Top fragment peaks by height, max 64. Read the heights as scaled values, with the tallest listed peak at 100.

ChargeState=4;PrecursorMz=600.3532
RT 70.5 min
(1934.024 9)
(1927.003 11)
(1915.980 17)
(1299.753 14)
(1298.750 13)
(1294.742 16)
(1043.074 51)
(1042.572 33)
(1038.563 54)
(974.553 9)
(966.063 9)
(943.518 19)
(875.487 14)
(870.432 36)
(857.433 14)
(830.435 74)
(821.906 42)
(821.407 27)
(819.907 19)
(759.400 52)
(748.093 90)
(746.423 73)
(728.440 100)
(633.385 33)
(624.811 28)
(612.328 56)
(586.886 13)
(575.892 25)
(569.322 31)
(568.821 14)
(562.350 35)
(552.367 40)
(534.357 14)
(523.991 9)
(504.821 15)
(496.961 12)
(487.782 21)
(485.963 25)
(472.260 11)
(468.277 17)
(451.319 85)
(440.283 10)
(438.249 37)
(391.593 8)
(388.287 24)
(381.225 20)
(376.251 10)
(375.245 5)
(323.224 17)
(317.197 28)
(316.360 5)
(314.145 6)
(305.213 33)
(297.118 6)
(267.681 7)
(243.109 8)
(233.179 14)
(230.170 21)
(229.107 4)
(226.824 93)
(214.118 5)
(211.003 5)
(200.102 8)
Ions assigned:
* 451.319 = y1 +K(+304.21)
* 575.892 = y5^2
* 728.440 = y8^2 +PAD(+21.98)
* 485.963 = y8^3
* 966.063 = y13^2
* 468.277 = b1 +(+304.21)-Y
* 612.328 = b3 +SG
* 759.400 = b4 +F
* 830.435 = b5 +A
* 943.518 = b6 +L
* 440.283 = a1
* 305.213 = cleaved tag
ID: (+304.21)-YSGFALPADK(+304.21)PAVK(+304.21) with a sodium ion in place of a proton (+21.982 Da) (unlocalised) - strong
Protein: Electron transfer flavoprotein subunit beta (etfB, Q6MRQ2)
Position in protein: 220-233
Organism: Bdellovibrio bacteriovorus
Observed mass: 2397.384 Da

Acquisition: Proteins were proteolysed with trypsin. Analysis was carried out on Orbitrap Fusion Lumos.